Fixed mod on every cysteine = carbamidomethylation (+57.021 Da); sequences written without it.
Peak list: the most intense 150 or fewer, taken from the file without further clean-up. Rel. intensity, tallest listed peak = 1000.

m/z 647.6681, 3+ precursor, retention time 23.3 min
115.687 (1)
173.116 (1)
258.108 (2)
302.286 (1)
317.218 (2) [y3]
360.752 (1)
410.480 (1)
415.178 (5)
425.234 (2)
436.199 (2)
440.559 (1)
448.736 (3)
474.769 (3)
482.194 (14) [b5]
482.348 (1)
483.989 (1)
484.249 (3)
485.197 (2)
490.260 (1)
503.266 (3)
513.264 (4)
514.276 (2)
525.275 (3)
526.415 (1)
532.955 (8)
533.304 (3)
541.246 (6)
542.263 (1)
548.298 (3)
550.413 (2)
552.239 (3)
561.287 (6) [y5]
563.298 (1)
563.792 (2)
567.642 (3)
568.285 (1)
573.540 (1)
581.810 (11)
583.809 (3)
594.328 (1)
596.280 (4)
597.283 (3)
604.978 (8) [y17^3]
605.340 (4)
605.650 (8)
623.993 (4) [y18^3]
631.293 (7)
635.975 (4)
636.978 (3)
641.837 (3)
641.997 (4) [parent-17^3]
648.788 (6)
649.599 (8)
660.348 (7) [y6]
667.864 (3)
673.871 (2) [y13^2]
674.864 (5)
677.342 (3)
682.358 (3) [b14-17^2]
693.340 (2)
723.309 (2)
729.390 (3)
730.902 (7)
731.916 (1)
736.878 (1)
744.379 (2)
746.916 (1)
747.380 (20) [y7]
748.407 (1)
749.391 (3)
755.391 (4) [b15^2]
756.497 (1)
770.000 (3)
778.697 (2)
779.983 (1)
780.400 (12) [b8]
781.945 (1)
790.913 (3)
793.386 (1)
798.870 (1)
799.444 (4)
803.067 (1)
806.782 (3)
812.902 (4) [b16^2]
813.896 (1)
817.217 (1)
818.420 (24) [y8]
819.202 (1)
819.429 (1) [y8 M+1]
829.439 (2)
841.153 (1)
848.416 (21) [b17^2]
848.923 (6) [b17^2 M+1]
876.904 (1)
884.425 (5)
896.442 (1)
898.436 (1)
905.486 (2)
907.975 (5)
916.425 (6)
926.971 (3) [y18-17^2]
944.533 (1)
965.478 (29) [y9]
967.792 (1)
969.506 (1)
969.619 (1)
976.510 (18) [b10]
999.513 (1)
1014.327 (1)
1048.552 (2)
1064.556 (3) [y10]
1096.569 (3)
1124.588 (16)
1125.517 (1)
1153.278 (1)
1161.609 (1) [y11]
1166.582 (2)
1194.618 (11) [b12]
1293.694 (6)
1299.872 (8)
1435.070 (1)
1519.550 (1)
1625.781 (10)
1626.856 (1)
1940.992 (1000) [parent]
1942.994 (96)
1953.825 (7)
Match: AGSEHLGKPVFASVEDAVK, highly likely
Formula: C86H137N23O28; Bond coverage: 14 of 18; Protein: Succinate--CoA ligase [ADP-forming] subunit alpha, mitochondrial (PDIGIT_LOCUS7086, A0A9W4UGU1); Position in protein: 75-93; Species: Periconia digitata; Measured neutral mass: 1939.982 Da; Residues whose order the peaks leave open: S3-H5, G7-K8, V18-K19

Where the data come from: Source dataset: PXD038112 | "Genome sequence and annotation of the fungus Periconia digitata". The sample analysed here came from Periconia digitata. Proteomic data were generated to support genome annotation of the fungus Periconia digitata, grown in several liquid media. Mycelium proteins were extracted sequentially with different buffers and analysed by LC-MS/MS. Experimental condition: strain: Y3 (CNCM I-4278); material: mycelium. Enzyme used for proteolysis: trypsin. The mass spectrometer was timsTOF Pro.